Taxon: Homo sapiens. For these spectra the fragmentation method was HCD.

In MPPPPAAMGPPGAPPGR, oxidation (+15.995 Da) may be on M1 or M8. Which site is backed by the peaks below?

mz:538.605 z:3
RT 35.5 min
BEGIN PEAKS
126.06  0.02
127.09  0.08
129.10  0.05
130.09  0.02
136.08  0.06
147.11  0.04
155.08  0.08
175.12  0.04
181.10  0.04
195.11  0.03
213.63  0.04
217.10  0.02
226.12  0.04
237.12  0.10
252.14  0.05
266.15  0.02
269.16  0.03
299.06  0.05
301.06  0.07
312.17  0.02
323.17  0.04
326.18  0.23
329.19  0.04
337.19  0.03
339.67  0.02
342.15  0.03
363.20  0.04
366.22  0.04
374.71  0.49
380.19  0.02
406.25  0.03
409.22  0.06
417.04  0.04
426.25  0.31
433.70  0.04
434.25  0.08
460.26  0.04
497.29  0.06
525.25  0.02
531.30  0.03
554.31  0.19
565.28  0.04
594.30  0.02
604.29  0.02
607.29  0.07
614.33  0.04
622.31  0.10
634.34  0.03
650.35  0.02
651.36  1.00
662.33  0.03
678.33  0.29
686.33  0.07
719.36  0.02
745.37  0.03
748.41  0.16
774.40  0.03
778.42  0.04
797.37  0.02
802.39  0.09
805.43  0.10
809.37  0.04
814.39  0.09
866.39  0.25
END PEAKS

Ion evidence (b3 at 342.15, b6 at 607.29 and b7 at 678.33) fits M1, not M8. The peptide is M[Oxidation]PPPPAAMGPPGAPPGR, with the modification on M1.

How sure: 99%
What each peak is: internal-GP-CO = 127.09, internal-GP = 155.08, y1 = 175.12, b2-CH4SO = 181.10, internal-PP = 195.11, y4^2+ = 213.63, a2 = 217.10, internal-PGA = 226.12, internal-GPP = 252.14, internal-PPA = 266.15, y3-NH3 = 312.17, internal-PPGA = 323.17, y7^2+ = 326.18, y3 = 329.19, internal-PPAA = 337.19, b3 = 342.15, internal-PPPA = 363.20, y8^2+ = 374.71, y4-NH3 = 409.22, y4 = 426.25, internal-PPPPA = 460.26, y5 = 497.29, internal-PPAAMG = 525.25, y6 = 554.31, internal-PPPAAM = 565.28, b6 = 607.29, b7-CH4SO = 614.33, y7-NH3 = 634.34, y7 = 651.36, b7 = 678.33, b8-CH4SO = 745.37, y8 = 748.41, b9-CH4SO = 802.39, y9 = 805.43, b8 = 809.37, b9 = 866.39